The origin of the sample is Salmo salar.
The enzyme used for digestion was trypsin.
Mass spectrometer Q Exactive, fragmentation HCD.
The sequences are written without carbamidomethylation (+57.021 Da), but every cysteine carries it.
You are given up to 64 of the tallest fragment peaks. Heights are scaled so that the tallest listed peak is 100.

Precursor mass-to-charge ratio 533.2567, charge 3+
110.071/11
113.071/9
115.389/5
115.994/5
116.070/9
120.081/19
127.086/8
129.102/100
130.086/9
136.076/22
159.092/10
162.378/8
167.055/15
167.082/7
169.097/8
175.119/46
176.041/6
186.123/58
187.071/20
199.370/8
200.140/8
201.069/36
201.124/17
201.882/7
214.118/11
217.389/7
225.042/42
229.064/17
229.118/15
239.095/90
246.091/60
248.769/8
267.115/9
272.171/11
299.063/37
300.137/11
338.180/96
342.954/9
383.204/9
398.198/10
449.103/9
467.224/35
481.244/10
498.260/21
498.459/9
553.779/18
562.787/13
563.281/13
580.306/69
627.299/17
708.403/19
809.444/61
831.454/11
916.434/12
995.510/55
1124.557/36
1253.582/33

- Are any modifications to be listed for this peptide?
  No, there is none to report.

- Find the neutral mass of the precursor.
  Mass (neutral) 1596.748 Da, computed as (m/z − 1.00728) × 3.

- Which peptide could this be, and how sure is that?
  MNVEEGETKIEYR, confident

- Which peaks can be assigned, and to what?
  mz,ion
175.119,y1+
338.180,y2+
467.224,y3+
580.306,y4+
708.403,y5+
809.444,y6+
995.510,y8+
498.260,y8++
1124.557,y9+
562.787,y9++
1253.582,y10+
627.299,y10++
246.091,b2+
563.281,y4-NH3+
553.779,y9-H2O++
229.064,b2-NH3+
186.123,internal-NV-CO
187.071,internal-EG
201.124,internal-VE-CO
214.118,internal-NV
229.118,internal-VE
136.076,immonium Y

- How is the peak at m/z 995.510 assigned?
  Identity of m/z 995.510: y8+ - the last 8 residues (GETKIEYR), charge 1+.

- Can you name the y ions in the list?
  y1, y2, y3, y4, y5, y6, y8, y9 and y10.

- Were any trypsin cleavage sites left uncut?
  It contains 1, located after K9.